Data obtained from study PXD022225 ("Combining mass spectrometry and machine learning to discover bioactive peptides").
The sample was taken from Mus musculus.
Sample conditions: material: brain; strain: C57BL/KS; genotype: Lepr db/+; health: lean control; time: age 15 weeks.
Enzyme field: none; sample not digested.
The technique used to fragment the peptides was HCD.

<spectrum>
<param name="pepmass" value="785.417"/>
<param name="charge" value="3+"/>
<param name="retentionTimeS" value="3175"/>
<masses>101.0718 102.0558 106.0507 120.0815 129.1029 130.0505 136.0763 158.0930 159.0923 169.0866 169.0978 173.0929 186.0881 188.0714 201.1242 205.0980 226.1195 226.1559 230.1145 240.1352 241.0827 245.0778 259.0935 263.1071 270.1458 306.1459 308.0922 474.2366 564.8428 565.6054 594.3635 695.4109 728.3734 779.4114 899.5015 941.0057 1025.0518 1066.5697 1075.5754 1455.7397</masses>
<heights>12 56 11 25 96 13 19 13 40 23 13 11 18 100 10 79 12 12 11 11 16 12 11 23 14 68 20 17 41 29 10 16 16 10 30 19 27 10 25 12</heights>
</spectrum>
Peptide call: NAGEKKLTGGANWQPKVTPATW
Confidence: probable
Modified residues: none; Chemical formula: C106H164N30O31; Bonds covered: 6 of 21; From protein: Clathrin coat assembly protein AP180 (Snap91, Q61548); Residues: 781-802; Precursor neutral mass: 2353.229 Da; Stretches of unproven order: N1-A2, G3-G9, G10-Q14, P15-T18, P19-A20
Assignments: 101.0718 imm. Q, 102.0558 imm. E, 158.0930 a2, 159.0923 imm. W, 186.0881 b2, 205.0980 y1, 270.1458 internal TPA, 306.1459 y2, 474.2366 y4, 594.3635 internal PKVTPA, 728.3734 b14++, 779.4114 parent-H2O+++, 899.5015 b9, 941.0057 b18++, 1025.0518 b20++, 1066.5697 b21-H2O++, 1075.5754 b21++, 1455.7397 b14